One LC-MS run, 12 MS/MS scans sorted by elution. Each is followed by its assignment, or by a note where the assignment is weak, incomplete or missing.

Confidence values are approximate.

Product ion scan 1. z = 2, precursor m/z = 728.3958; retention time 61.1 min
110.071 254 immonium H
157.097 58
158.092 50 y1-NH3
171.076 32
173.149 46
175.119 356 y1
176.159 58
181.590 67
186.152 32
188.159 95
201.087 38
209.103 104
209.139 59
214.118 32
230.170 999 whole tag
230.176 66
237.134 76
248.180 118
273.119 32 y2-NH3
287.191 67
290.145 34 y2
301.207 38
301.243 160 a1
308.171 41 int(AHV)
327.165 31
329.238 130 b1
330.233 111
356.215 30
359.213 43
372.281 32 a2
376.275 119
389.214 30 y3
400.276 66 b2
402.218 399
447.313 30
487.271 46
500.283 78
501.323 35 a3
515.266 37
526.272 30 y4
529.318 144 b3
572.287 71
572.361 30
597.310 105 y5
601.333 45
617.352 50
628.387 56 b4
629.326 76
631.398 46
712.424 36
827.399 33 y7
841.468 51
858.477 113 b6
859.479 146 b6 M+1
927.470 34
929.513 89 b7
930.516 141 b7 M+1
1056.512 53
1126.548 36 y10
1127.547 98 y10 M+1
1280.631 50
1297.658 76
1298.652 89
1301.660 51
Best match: [TMT6plex]-VAEVTEAHVDR with an M+1 precursor [near certain, 99%]
Elemental formula: C59[13C]4H104N17[15N]O21; Calculated mass: 1453.7728 Da; Backbone bonds with an ion: 9 of 10; Neutral mass: 1454.777 Da (M+1 peak)

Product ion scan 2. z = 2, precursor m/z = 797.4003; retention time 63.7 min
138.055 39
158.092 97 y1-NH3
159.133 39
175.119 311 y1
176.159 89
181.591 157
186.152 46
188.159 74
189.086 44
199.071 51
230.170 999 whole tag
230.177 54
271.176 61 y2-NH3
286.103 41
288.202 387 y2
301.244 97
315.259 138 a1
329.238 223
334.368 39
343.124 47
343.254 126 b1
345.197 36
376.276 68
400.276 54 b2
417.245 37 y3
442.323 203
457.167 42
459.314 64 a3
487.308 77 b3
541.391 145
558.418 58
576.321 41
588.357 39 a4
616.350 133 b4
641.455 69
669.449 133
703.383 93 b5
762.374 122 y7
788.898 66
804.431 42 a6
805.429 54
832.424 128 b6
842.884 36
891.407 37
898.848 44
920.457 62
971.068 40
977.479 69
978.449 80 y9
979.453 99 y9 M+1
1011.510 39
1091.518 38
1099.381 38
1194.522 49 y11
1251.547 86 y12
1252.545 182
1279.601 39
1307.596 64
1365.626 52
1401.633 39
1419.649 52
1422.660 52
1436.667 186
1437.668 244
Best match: [TMT6plex]-LGSESESGNSEIR [near certain, 99%]
Elemental formula: C61[13C]4H109N18[15N]O27; Calculated mass: 1592.7845 Da; Backbone bonds with an ion: 9 of 12; Neutral mass: 1592.786 Da; Peptide ends: one end was not made by the enzyme

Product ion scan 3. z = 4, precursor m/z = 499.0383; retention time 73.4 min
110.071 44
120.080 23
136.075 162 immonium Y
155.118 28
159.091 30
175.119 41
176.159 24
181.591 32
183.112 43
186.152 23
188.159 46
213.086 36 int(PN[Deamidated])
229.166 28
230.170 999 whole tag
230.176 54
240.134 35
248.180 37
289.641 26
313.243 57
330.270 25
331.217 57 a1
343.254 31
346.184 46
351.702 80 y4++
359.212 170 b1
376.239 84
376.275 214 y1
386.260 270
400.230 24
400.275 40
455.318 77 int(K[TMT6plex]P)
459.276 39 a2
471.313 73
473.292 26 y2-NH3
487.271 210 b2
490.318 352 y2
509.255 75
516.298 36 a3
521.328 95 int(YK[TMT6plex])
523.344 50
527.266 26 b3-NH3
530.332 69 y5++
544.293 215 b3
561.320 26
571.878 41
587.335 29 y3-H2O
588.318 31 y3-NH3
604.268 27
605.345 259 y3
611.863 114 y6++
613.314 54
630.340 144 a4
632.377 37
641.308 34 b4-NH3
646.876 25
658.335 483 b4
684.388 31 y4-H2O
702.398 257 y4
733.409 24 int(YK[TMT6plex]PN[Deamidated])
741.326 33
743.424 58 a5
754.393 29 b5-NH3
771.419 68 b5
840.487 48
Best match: [TMT6plex]-EQGNIYK[TMT6plex]PN[Deamidated]NK[TMT6plex] [near certain, 99%]
Elemental formula: C80[13C]12H148N19[15N]3O26; Calculated mass: 1992.1249 Da; Backbone bonds with an ion: 10 of 10; Neutral mass: 1992.124 Da

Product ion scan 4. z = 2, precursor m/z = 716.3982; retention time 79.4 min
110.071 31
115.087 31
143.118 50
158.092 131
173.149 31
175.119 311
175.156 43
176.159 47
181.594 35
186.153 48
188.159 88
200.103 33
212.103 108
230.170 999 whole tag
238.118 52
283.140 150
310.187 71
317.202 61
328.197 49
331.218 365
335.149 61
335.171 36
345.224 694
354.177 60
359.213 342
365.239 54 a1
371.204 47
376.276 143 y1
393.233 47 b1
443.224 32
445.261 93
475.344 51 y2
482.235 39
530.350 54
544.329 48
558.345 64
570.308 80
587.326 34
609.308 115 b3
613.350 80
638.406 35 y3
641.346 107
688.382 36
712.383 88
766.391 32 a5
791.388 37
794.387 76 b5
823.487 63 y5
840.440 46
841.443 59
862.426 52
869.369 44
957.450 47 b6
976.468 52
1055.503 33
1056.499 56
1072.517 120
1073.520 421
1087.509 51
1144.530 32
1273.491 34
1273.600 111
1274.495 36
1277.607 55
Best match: [TMT6plex]-YTN[Deamidated]GQYVK[TMT6plex] [likely, 65%] or anything else [long shot, 35%]
Neutral mass: 1430.782 Da

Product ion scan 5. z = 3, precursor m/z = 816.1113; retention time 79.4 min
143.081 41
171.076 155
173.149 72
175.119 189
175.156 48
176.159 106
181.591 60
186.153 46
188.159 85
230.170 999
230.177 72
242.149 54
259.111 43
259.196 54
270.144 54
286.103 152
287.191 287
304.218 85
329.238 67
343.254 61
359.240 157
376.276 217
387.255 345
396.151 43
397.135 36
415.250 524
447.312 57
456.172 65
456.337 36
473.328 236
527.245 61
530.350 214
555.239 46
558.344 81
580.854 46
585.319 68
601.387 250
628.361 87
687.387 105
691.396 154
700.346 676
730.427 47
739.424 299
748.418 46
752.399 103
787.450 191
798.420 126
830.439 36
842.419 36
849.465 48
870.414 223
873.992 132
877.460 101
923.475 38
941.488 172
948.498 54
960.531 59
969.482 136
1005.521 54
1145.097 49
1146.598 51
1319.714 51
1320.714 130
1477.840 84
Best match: none found
Neutral mass: 2445.312 Da

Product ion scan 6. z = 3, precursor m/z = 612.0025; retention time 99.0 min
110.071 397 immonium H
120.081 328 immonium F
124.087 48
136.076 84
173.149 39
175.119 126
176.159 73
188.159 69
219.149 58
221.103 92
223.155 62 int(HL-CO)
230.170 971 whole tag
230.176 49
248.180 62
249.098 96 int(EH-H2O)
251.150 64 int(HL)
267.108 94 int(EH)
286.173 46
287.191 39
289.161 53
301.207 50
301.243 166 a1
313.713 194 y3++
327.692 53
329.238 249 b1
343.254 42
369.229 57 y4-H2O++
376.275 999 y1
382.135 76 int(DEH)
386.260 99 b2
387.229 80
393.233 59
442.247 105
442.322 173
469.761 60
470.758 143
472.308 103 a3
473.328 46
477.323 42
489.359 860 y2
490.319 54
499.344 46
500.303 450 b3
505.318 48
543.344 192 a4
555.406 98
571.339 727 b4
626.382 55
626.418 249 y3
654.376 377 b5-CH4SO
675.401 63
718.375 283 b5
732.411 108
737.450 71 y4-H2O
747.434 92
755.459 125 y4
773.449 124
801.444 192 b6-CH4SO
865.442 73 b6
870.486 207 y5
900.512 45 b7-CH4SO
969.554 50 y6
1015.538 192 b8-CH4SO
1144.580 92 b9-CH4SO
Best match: [TMT6plex]-VGNAM[Oxidation]FVDEHLK[TMT6plex] [near certain, 99%]
Elemental formula: C76[13C]8H134N18[15N]2O23S; Calculated mass: 1832.9861 Da; Backbone bonds with an ion: 11 of 11; Neutral mass: 1832.986 Da; Peptide ends: one end was not made by the enzyme

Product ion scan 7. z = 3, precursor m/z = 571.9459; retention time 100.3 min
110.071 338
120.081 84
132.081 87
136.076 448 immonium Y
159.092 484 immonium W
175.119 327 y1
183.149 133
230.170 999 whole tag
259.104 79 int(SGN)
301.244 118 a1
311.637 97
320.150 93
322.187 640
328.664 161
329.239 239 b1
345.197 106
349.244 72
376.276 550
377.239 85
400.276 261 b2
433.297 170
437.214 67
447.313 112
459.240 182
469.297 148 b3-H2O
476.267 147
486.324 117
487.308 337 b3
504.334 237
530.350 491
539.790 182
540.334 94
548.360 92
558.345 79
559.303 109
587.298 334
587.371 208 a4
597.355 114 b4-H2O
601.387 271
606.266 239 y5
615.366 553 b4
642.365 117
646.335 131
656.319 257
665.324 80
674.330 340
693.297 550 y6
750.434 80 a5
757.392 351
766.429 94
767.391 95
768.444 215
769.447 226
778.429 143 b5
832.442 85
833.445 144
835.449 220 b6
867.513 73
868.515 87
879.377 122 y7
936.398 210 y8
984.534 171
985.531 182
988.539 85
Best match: [TMT6plex]-VASQYGWSGNMER [near certain, 99%]
Elemental formula: C71[13C]4H113N20[15N]O23S; Calculated mass: 1712.8143 Da; Backbone bonds with an ion: 9 of 12; Neutral mass: 1712.816 Da; Peptide ends: one end was not made by the enzyme

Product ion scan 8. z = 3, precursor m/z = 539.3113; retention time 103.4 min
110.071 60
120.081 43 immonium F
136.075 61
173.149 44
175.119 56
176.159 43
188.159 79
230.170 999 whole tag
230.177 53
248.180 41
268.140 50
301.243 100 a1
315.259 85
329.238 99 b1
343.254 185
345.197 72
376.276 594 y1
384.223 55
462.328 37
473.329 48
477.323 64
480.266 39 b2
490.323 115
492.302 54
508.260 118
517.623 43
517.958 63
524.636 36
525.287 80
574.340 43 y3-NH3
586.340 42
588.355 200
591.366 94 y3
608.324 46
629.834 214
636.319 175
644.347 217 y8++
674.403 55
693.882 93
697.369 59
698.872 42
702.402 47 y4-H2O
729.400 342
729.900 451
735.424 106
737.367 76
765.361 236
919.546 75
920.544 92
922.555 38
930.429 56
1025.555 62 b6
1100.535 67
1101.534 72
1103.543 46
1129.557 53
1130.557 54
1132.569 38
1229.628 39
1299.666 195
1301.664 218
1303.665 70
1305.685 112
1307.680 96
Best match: [TMT6plex]-VERLFEQSK[TMT6plex] with a sodium ion in place of a proton (+21.982 Da) (unlocalised) [very likely, 90%]
Neutral mass: 1614.912 Da

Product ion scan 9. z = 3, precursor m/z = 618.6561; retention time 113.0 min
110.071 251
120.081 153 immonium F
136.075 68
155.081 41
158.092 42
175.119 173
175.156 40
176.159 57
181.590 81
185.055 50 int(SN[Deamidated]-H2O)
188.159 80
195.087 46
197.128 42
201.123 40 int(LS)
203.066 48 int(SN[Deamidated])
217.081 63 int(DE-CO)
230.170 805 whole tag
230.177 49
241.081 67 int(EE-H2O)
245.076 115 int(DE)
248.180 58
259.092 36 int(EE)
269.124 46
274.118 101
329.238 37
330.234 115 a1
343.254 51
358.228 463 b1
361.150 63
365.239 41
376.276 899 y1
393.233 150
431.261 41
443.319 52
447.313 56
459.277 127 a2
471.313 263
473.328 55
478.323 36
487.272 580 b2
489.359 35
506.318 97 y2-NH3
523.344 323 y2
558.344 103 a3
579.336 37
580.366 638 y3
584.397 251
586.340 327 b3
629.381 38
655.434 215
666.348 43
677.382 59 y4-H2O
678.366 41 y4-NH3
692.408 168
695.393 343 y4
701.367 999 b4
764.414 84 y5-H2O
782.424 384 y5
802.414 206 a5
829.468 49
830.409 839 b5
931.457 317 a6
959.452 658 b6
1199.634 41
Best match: [TMT6plex]-QEVDEELSN[Deamidated]GFK[TMT6plex] [very likely, 90%]
Elemental formula: C75[13C]8H130N16[15N]2O29; Calculated mass: 1852.9460 Da; Backbone bonds with an ion: 11 of 11; Neutral mass: 1852.946 Da

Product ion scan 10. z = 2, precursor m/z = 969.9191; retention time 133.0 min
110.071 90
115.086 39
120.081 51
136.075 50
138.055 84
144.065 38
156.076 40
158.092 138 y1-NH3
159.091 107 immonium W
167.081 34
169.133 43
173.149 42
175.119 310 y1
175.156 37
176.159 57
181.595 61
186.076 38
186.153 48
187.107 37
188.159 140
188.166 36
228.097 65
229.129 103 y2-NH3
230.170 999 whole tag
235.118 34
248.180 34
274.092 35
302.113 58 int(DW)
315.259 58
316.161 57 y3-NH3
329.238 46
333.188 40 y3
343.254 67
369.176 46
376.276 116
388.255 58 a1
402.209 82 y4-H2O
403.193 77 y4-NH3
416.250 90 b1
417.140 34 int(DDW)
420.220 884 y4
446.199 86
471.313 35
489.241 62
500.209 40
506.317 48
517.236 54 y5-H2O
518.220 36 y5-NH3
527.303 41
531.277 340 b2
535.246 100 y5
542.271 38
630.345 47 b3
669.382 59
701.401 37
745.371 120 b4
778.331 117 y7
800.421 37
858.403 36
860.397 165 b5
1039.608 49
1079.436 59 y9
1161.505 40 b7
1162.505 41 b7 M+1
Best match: [TMT6plex]-WDVDDWDNEN[Deamidated]SSAR [near certain, 99%]
Elemental formula: C79[13C]4H116N21[15N]O32; Calculated mass: 1937.8231 Da; Backbone bonds with an ion: 10 of 13; Neutral mass: 1937.824 Da

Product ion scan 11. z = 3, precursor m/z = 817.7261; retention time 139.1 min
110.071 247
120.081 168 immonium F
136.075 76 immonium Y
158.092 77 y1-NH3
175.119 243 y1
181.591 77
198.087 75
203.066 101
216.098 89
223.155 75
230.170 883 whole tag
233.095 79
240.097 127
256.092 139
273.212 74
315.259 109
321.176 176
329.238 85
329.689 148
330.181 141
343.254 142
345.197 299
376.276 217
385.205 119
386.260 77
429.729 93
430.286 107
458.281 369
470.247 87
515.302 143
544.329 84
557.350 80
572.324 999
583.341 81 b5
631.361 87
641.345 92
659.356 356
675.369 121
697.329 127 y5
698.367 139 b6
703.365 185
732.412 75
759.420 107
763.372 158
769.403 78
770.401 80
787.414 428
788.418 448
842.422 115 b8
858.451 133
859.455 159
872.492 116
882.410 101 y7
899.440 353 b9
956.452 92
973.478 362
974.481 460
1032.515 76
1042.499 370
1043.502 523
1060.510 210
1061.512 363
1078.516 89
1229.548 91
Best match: [TMT6plex]-PAGGADGSGVEAELEANPFYDR [very likely, 90%]
Elemental formula: C103[13C]4H160N27[15N]O38; Calculated mass: 2450.1553 Da; Backbone bonds with an ion: 7 of 21; Neutral mass: 2450.156 Da

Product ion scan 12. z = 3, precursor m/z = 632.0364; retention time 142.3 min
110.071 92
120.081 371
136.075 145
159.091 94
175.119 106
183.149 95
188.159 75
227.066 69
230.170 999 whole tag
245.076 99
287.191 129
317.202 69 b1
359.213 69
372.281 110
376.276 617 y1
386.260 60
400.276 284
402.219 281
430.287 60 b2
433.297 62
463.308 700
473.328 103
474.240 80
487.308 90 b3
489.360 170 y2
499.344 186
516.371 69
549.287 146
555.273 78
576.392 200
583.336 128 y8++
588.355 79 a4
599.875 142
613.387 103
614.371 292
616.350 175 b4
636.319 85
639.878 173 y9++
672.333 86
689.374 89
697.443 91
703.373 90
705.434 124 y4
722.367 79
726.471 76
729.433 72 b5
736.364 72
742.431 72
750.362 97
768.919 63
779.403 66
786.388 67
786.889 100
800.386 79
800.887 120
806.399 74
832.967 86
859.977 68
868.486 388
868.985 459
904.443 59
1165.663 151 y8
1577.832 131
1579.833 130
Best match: [TMT6plex]-SLGEIPIVESEIK[TMT6plex] and a sodium ion in place of a proton (+21.982 Da), position not fixed by the fragments [very likely, 90%]
Neutral mass: 1893.087 Da

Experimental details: The sample originates from Sus scrofa domesticus. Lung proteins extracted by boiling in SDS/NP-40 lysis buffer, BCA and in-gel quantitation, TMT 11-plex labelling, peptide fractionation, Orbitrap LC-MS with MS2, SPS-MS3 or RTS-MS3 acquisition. Recorded for this sample: material: lung tissue; tmt mix: control and hydrogen sulfide inhalation lung samples; fraction: fraction 4. Digest: trypsin. Instrument used: Orbitrap Fusion Lumos. Fragmentation used: HCD.